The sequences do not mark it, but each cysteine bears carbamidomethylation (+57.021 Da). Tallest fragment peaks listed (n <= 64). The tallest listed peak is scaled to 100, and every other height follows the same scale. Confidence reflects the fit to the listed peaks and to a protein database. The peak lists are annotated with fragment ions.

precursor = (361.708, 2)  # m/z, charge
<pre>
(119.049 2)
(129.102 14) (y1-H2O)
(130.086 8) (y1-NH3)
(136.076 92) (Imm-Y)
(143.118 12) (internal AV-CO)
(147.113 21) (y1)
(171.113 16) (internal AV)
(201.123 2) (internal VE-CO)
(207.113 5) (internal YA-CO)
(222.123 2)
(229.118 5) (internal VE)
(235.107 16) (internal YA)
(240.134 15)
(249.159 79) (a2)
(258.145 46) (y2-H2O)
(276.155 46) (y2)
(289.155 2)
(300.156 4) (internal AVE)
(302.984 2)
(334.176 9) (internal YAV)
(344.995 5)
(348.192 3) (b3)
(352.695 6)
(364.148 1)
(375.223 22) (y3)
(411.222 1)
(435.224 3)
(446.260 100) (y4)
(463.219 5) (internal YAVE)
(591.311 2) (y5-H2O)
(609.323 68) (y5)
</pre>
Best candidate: LYAVEK
Estimated confidence: confident
Alternative assignments: n/a
Modified residues: none; Elemental formula: C34H55N7O10; Calculated mass: 721.4010 Da; Cleavages seen: 5 of 5; Source protein: Protein arginine N-methyltransferase 5 (PRMT5, O14744); Taxon: Homo sapiens; Neutral mass: 721.401 Da; Order not fixed by the main ion series: none

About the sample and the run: The sample material stems from Homo sapiens. The digestion used trypsin. The experiment used HCD for fragmentation.